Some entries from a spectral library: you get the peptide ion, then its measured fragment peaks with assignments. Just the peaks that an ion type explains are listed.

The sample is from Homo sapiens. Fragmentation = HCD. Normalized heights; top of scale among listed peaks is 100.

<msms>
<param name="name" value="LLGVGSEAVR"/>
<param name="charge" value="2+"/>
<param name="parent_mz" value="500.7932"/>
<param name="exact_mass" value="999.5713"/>
<masses>129.1030 143.1186 157.0977 158.0930 171.1136 175.1197 199.1814 227.1762 257.1622 270.1816 274.1875 284.1979 328.1995 345.1414 345.2257 474.2702 543.2892 561.3022 600.3094 601.3004 618.3232 717.3921 756.4023 757.3890 774.4135 887.4982</masses>
<heights>8 1 2 2 3 11 61 22 2 2 1 15 1 2 9 3 2 7 4 2 57 9 5 5 100 7</heights>
<ion>"internal GV-CO" "internal LG-CO" "internal GV" "y1-NH3" "internal LG" "y1" "a2" "b2" "y2-NH3" "internal LGV" "y2" "b3" "y3-NH3" "internal GSEA" "y3" "y4" "y5-H2O" "y5" "y6-H2O" "y6-NH3" "y6" "y7" "y8-H2O" "y8-NH3" "y8" "y9"</ion>
</msms>
P(correct): 99%

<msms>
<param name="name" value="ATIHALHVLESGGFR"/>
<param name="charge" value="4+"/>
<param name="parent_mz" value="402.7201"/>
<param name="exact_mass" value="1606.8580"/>
<masses>110.0711 120.0804 145.0963 158.0917 161.5963 173.0913 175.1181 185.1642 209.1023 209.1386 213.1586 223.1540 237.1331 251.1490 304.1753 305.1567 322.1848 362.1803 363.7041 372.7089 379.2066 413.2377 419.1999 421.2556 422.2437 436.2281 459.2447 478.7864 494.2681 505.2484 523.2602 543.3065 577.8173 589.3439 607.3531 634.2920 652.3008 716.4177 744.4109 747.3737 765.3829 843.4782 846.4467</masses>
<heights>50 38 16 21 12 11 74 12 12 7 8 7 8 17 18 11 98 12 11 96 100 13 11 11 52 100 24 10 13 11 46 7 8 7 18 28 21 10 43 9 13 11 7</heights>
<ion>"Imm-H" "Imm-F" "a2" "y1-NH3" "y2²⁺" "b2" "y1" "internal VL-CO" "internal HA" "internal HV-CO" "internal VL" "internal IH-CO" "internal HV" "internal IH" "y2-H2O" "y2-NH3" "y2" "y3-NH3" "b7-H2O²⁺" "b7²⁺" "y3" "b8-H2O²⁺" "y4-NH3" "internal ALHV" "b8²⁺" "y4" "internal HALH" "b9²⁺" "b5" "y5-H2O" "y5" "b10²⁺" "b11-H2O²⁺" "b6-H2O" "b6" "y6-H2O" "y6" "a7" "b7" "y7-H2O" "y7" "b8" "y8-H2O"</ion>
</msms>
P(correct): 99%

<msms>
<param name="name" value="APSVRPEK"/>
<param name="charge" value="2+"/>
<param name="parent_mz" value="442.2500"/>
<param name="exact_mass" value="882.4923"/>
<masses>130.0878 141.1019 147.1125 157.0985 169.0968 185.0917 238.1193 256.1302 343.2061 349.2014 358.2075 373.2054 397.7284 406.7337 433.2463 440.2606 511.2973 529.3074 628.3755 666.3567 697.3999 698.3868 715.4077 737.3918 812.4586</masses>
<heights>3 19 5 2 12 3 2 2 3 3 5 4 7 100 8 2 3 7 13 5 6 4 70 5 13</heights>
<ion>"y1-NH3" "a2" "y1" "internal PS-CO" "b2" "internal PS" "b3-H2O" "b3" "internal SVR" "y6-H2O²⁺" "y6²⁺" "y3" "y7-H2O²⁺" "y7²⁺" "prec-H2O²⁺" "internal PSVR" "b5" "y4" "y5" "internal PSVRPE" "y6-H2O" "y6-NH3" "y6" "b7" "y7"</ion>
</msms>
P(correct): 90%

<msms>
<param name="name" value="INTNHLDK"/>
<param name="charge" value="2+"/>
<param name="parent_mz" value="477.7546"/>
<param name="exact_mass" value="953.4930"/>
<masses>110.0714 129.1022 130.0863 147.1126 211.1070 216.0971 223.1560 228.1341 251.1510 252.1102 262.1393 353.1561 355.1836 365.1927 375.2223 412.2059 412.7005 421.2120 467.1985 512.2827 563.2587 580.2816 626.3247 709.3650 727.3723 823.4048 824.3907 841.4153</masses>
<heights>30 37 28 39 16 5 5 22 15 6 20 16 7 6 17 13 15 20 7 21 5 18 17 7 63 20 32 100</heights>
<ion>"Imm-H" "y1-H2O" "y1-NH3" "y1" "b2-NH3" "internal NT" "internal HL-CO" "b2" "internal HL" "internal NH" "y2" "internal TNH" "y6-H2O²⁺" "internal NHL" "y3" "y7-H2O²⁺" "y7-NH3²⁺" "y7²⁺" "internal NTNH" "y4" "b5-NH3" "b5" "y5" "y6-H2O" "y6" "y7-H2O" "y7-NH3" "y7"</ion>
</msms>
P(correct): 99%